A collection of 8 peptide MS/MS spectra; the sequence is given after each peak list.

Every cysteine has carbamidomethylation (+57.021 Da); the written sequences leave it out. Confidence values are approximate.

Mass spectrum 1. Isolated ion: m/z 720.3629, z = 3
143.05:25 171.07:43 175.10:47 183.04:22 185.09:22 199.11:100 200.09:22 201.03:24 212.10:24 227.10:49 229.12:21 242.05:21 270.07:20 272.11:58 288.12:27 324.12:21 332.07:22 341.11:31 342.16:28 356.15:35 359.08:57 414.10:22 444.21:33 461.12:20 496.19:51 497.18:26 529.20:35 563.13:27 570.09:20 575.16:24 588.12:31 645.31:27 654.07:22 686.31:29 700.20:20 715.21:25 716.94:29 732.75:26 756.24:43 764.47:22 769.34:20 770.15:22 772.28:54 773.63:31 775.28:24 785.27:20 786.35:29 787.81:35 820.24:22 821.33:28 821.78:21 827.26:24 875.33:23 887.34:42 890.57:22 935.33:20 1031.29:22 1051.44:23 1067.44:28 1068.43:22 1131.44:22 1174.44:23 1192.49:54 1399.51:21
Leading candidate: IIEVLQGFQTNM(ox)CIHSPR
P(correct): 0.99
Calculated monoisotopic mass: 2158.0663 Da
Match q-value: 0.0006
Marked peaks:
a2 199.11
y2 272.11
y3 359.08
y4 496.19
b2 227.10
y1 175.10
b3 356.15
y3-H2O 341.11
y12++ 732.75
y9 1131.44
y6 769.34

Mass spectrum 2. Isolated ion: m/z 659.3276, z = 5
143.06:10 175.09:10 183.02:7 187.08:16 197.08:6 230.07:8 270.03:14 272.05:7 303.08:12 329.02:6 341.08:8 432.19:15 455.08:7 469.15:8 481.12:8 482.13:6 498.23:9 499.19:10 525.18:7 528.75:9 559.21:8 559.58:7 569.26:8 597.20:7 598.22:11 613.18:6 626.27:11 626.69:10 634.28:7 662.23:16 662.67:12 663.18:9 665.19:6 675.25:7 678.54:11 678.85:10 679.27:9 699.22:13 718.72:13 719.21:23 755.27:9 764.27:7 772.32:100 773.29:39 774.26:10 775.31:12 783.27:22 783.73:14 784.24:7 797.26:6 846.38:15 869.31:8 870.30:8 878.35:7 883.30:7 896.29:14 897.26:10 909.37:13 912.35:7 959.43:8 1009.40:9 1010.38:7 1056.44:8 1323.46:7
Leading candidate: GLTQVMSAVTLGTPGDAQELADDLHPQDEKR
P(correct): 0.99
Calculated monoisotopic mass: 3291.6041 Da
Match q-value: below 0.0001
Marked peaks:
y6 772.32
y6 13C 773.29
y13++ 783.27
y11++ 662.23
y3 432.19
y12++ 718.72
b7-H2O 699.22
y7 909.37
y2 303.08
a2 143.06
y10++ 626.69
y18+++ or b14++ 678.85
y1 175.09
b5 499.19
y6-NH3 755.27
y9++ 569.26
b9-NH3 870.30
b5-H2O 481.12
b9-H2O 869.31
y5 675.25
b3 272.05
y7++ 455.08
b6-NH3 613.18

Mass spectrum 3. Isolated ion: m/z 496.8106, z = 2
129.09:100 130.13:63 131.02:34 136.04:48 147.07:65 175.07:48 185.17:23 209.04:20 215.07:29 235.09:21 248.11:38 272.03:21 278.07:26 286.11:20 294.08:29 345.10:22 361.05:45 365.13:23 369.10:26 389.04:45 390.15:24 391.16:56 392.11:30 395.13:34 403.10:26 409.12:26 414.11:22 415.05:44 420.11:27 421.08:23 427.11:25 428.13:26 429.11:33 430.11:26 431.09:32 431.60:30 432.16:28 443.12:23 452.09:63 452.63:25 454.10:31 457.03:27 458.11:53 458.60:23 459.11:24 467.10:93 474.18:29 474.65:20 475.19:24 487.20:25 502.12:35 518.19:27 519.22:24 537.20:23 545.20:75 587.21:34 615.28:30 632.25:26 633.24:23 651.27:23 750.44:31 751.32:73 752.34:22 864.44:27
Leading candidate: KNYLLLTK
P(correct): 0.99
Calculated monoisotopic mass: 991.6066 Da
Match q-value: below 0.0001
Marked peaks:
y1-H2O 129.09
y1 147.07
immonium Y 136.04
y2 248.11
y5 587.21
y6 750.44
b5-NH3 615.28
a2 215.07
y4 474.18
y7 864.44
b5 632.25

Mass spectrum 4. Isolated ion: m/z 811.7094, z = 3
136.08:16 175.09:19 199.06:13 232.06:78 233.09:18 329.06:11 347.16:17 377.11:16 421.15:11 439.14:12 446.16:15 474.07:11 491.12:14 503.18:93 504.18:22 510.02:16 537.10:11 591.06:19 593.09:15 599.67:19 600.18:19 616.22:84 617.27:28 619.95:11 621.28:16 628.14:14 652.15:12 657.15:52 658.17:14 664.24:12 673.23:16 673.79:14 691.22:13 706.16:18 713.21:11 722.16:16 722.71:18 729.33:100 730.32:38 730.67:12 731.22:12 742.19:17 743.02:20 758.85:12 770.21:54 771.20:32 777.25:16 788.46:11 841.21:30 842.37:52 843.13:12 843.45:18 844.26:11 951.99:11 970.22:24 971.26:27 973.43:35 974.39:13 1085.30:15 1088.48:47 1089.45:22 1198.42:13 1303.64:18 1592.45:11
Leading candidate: HGDEAM(ox)IAENNFDMIILGVDGR
P(correct): 0.99
Calculated monoisotopic mass: 2432.1100 Da
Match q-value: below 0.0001
Marked peaks:
y7 729.33
y5 503.18
y6 616.22
y2 232.06
b7 770.21
b6 657.15
y8 842.37
y10 1088.48
y7 13C 730.32
y9 973.43
b7 13C 771.20
b8 841.21
y6 13C 617.27
b9 970.22
y5 13C 504.18
y10 13C 1089.45
y1 175.09
b11++ 599.67
y3 347.16
a7 742.19
b12++ 673.23
b13-NH3++ or b13-H2O++ 722.16
b5 510.02
y4 446.16
b6 13C 658.17
y9 13C 974.39
b11 1198.42
b12-H2O++ 664.24
b4 439.14
b13++ 730.67
y3-H2O or b6++ 329.06
b8++ or b4-H2O 421.15

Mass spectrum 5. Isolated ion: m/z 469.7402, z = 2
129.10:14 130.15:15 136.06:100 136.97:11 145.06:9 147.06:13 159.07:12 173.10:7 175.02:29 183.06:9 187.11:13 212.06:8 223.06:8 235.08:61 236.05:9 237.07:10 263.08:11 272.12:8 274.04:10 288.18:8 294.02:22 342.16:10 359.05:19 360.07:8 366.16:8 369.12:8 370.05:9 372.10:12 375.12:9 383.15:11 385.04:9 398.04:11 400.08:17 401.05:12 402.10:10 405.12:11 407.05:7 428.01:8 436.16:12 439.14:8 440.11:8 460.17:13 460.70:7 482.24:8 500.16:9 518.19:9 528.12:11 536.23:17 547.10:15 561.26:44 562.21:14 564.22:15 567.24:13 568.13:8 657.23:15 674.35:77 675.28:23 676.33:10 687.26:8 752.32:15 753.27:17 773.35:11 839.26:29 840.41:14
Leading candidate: VSGQSWFK
P(correct): 0.90
Calculated monoisotopic mass: 937.4658 Da
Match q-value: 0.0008
Marked peaks:
y7 839.26
y2 294.02
y6 752.32
y1-H2O 129.10
y7 13C 840.41
y1 147.06
y4 567.24
b2 187.11
b4 372.10
precursor-H2O++ 460.70

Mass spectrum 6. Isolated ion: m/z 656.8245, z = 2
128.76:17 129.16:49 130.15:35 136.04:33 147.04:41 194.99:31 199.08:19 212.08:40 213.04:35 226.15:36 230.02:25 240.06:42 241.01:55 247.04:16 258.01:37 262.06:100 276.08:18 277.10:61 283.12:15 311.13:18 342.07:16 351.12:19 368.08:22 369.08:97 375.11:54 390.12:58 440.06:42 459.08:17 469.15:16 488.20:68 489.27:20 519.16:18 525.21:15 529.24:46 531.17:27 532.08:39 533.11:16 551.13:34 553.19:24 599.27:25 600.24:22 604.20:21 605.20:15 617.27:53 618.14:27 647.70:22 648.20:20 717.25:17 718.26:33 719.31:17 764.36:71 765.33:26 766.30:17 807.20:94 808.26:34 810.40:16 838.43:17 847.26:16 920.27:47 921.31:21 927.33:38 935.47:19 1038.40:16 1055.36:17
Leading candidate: QEQYFELIDK
P(correct): 0.99
Calculated monoisotopic mass: 1311.6347 Da
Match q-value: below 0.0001
Marked peaks:
y2 262.06
b3-NH3 369.08
b6-H2O 807.20
y6 764.36
y4 488.20
b2-NH3 241.01
y3 375.11
y5 617.27
b2-H2O 240.06
y1 147.04
b4-NH3 532.08
y7 927.33
b2 258.01
b6-H2O 13C 808.26
immonium Y 136.04
b4-H2O 531.17
y5 13C 618.14
y6 13C 765.33
y5-H2O 599.27
a2 230.02
b3-H2O 368.08
precursor-H2O++ 647.70
y4 13C 489.27
y8 1055.36
b4-NH3 13C 533.11
y8-NH3 1038.40

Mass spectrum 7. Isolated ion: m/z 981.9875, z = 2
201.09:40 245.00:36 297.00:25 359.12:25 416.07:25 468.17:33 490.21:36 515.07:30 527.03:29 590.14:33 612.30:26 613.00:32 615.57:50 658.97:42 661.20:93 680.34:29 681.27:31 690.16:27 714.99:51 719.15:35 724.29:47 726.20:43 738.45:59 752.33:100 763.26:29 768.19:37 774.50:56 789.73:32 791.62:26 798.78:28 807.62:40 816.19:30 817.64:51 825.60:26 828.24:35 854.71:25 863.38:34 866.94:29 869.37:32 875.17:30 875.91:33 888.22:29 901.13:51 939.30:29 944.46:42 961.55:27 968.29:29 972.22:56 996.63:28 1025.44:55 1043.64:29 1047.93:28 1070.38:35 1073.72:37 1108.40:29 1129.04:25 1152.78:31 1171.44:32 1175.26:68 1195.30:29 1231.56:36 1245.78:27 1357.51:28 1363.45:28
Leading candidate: TETPM(ox)DTNIGIIATDVQK
P(correct): 0.90
Calculated monoisotopic mass: 1961.9616 Da
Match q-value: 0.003
Marked peaks:
y6 661.20
y7 774.50
y9 944.46
y14++ 768.19
y5 590.14
y11 1171.44
b8-H2O 888.22
y16++ 866.94

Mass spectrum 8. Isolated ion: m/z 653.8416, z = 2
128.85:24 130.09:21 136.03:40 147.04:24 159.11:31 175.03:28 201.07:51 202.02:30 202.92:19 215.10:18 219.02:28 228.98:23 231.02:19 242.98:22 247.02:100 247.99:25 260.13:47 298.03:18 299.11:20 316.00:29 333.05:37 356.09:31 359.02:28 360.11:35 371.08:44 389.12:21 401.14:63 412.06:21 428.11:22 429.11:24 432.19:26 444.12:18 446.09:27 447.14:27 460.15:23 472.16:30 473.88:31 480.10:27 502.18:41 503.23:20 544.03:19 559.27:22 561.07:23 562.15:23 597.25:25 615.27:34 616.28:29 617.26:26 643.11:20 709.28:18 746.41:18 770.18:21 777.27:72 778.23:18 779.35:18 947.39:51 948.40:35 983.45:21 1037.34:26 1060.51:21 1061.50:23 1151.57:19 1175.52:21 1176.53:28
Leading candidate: MDLSNMIIELK
P(correct): 0.99
Calculated monoisotopic mass: 1305.6672 Da
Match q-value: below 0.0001
Marked peaks:
b2 247.02
y8 947.39
y2 260.13
y4 502.18
b3 360.11
y8 13C 948.40
y5 615.27
a2 219.02
b4 447.14
y1 147.04
b4-H2O 429.11
b5 561.07
b2-H2O 228.98
y9 1060.51
y3 389.12
y10 1175.52
b5-NH3 544.03
y6 746.41

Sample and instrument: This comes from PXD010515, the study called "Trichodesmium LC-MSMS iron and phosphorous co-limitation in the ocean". The sample was obtained from Trichodesmium erythraeum IMS101. Trichodesmium erythraeum IMS101 was grown under replete, iron-limited, phosphorus-limited and Fe/P co-limited conditions. Cell lines had been selected under 380 or 750 ppm CO2 for about 7 years. The study compares label-free proteomes across nutrient and CO2 treatments with three biological replicates each. Conditions of this sample: strain: IMS101. Proteolysis: trypsin. The instrument was Orbitrap Fusion. Expect fragment mass errors of up to 0.5 m/z.